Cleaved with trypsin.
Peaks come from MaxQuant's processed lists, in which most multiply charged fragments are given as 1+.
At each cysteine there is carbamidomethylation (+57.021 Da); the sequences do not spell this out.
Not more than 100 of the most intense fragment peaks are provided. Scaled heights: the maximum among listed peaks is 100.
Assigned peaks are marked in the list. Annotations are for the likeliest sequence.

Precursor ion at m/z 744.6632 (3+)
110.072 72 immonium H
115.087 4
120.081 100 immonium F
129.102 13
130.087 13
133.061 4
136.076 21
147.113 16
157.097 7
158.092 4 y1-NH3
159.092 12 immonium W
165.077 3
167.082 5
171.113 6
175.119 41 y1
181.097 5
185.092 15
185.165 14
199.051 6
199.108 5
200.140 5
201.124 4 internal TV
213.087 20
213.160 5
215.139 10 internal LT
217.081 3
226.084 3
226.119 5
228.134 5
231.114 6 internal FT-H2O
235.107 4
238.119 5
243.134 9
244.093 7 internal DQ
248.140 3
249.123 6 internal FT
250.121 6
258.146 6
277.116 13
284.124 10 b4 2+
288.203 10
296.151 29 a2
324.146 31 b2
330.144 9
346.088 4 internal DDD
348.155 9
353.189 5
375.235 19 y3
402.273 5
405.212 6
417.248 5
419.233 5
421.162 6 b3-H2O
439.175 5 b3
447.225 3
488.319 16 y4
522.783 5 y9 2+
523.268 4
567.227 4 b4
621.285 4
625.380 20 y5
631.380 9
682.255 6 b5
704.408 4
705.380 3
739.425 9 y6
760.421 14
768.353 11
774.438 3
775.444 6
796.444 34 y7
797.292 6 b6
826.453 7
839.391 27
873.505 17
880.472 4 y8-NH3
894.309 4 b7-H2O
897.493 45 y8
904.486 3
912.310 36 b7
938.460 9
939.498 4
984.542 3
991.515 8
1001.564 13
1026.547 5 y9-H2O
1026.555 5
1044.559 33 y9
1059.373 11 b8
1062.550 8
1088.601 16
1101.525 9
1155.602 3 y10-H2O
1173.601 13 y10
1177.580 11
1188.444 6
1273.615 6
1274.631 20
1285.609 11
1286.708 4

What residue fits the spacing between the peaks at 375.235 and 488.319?
It works out to 113.084, which fits leucine or isoleucine (L/I) (residue mass 113.084).

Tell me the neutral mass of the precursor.
That works out to 2230.968 Da: (m/z − 1.00728) × 3.

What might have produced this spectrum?
HWDQDDDFEFTGNHLTVR (confidence 0.99)

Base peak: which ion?
m/z 120.081 is assigned as immonium F, that is, the immonium ion of phenylalanine.

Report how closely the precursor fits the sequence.
From the calculated m/z, 744.6629, an error of +0.4 ppm follows.